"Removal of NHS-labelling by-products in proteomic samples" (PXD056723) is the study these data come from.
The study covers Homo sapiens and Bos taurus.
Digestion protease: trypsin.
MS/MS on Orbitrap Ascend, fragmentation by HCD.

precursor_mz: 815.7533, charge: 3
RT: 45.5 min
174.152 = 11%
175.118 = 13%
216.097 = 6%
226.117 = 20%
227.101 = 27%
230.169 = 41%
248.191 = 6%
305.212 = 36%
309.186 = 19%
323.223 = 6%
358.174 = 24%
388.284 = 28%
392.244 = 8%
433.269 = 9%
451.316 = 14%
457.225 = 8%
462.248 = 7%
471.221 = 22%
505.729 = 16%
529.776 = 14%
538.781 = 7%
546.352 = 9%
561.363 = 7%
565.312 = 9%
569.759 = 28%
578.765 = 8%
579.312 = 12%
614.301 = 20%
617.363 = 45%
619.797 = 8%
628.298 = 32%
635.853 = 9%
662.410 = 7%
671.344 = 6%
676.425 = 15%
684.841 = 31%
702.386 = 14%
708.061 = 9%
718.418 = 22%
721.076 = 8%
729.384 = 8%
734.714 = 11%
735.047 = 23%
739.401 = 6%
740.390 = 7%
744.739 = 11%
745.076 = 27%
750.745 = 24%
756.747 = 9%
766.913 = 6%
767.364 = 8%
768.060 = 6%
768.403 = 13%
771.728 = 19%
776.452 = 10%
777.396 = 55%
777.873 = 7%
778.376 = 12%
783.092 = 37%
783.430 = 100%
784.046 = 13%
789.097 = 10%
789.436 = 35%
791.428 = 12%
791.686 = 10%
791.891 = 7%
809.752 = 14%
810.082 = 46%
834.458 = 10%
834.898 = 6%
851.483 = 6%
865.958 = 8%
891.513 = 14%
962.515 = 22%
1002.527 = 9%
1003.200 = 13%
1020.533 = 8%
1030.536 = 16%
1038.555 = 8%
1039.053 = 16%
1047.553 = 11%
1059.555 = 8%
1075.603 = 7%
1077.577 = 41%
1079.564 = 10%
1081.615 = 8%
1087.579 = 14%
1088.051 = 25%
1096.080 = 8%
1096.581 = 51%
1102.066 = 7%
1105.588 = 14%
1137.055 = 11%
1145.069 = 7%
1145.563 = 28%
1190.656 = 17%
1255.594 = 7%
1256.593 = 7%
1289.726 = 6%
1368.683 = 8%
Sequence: [TMTpro]-SRS[Phospho]PESQVIGENTK[TMTpro]QP
Confidence: firm
Lower-ranked matches: none found
Matched intensity: 44%
Cleavages seen: 9 of 15
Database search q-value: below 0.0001
Residues whose order the peaks leave open: R2-S3, P4-E5, S6-Q7, G10-E11, K14-P16
Fragment ions:
676.425: y3
891.513: y5
1077.577: y7
1190.656: y8
1289.726: y9
865.958: y13^2
392.244: b1
358.174: b3^2
471.221: b5^2
578.765: b7^2
1255.594: b8
628.298: b8^2
1368.683: b9
684.841: b9^2
777.873: b11^2
834.898: b12^2
226.117: y2-18
227.101: y2-17
617.363: b3-98
309.186: b3-98^2
505.729: b6-18^2
529.776: b7-98^2
569.759: b7-18^2
579.312: b8-98^2
635.853: b9-98^2
783.092: p-98^3
809.752: p-18^3
810.082: p-17^3
662.410: int TK[TMTpro]Q
776.452: int NTK[TMTpro]Q
305.212: intact tag
778.376: b11^2 M+1
783.430: p-98^3 M+1
1256.593: b8 M+1